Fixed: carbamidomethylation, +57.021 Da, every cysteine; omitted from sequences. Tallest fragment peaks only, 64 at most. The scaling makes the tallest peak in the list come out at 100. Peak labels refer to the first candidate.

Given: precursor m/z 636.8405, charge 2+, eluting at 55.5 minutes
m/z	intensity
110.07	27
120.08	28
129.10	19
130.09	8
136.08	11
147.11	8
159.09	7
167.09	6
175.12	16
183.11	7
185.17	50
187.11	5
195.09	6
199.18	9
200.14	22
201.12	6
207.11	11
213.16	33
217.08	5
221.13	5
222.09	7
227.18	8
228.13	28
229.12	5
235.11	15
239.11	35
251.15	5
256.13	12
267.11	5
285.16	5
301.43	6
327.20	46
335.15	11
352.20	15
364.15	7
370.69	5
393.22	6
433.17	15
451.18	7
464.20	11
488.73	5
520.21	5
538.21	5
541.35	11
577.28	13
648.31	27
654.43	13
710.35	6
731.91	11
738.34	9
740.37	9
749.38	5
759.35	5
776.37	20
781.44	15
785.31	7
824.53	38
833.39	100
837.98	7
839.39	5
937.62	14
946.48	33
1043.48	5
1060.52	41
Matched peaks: 175.12 is y1, 335.15 is y2, 464.20 is y3, 577.28 is y4, 648.31 is y5, 776.37 is y6, 833.39 is y7, 946.48 is y8, 1060.52 is y9, 213.16 is b2, 327.20 is b3, 759.35 is y6-NH3, 185.17 is a2, 200.14 is int(LN-CO), 228.13 is int(LN), 285.16 is int(NLG)
Putative IDs:
  VLNLGQALECR (99%)
PTMs: only the fixed ones
Error: +0.7 ppm
Share of listed intensity explained: 49%
Backbone bonds with an ion: 9 of 10
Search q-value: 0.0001
Source protein: THO complex subunit 2 (thoc2, F1QXF4)
Position in protein: 1131-1141
Observed mass: 1271.666 Da
Stretches of unproven order: V1-L2

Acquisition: Species of origin: Danio rerio. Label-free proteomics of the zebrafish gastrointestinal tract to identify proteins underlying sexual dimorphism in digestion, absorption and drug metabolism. Sample conditions: material: gastrointestinal tract. The sample was digested using trypsin. Acquisition details: instrument Q Exactive HF, fragmentation HCD.